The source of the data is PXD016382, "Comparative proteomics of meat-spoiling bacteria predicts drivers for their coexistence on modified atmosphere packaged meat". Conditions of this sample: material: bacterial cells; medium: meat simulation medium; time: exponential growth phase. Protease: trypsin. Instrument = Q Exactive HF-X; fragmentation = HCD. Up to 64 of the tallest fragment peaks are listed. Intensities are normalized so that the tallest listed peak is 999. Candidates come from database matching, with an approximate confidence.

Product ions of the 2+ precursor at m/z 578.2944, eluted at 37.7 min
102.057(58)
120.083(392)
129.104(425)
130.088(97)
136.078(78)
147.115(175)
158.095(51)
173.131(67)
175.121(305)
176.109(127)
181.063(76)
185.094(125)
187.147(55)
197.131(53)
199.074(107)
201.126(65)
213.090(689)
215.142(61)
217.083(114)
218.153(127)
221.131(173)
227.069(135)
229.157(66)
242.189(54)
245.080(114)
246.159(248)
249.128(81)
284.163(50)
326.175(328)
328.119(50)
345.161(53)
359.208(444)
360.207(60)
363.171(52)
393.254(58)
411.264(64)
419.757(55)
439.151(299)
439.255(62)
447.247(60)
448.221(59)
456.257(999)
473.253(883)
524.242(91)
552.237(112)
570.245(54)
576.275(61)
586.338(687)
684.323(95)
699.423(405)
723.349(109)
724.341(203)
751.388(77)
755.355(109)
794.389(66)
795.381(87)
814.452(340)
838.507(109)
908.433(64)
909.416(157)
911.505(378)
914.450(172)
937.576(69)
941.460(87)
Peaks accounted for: y1 175.121 | y3 359.208 | y4 473.253 | y5 586.338 | y6 699.423 | y7 814.452 | y8 911.505 | y8(2+) 456.257 | b2 245.080 | b5 570.245 | y1-NH3 158.095 | y8-H2O(2+) 447.247 | b2-H2O 227.069 | b4-H2O 439.151 | b5-H2O 552.237 | a1 102.057 | a2 217.083 | int PS 185.094 | int DP 213.090 | int PDL 326.175 | int DPD 328.119
Candidate: EDPDLINPSR
Probability: 99%
Chemical formula: C48H78N14O19 | Theoretical neutral mass: 1154.5568 Da | Mass error: +15.1 ppm | Cleavages seen: 7 of 9 | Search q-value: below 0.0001 | Measured neutral mass: 1154.574 Da | Residues the ladder does not order: E1-D2, P8-S9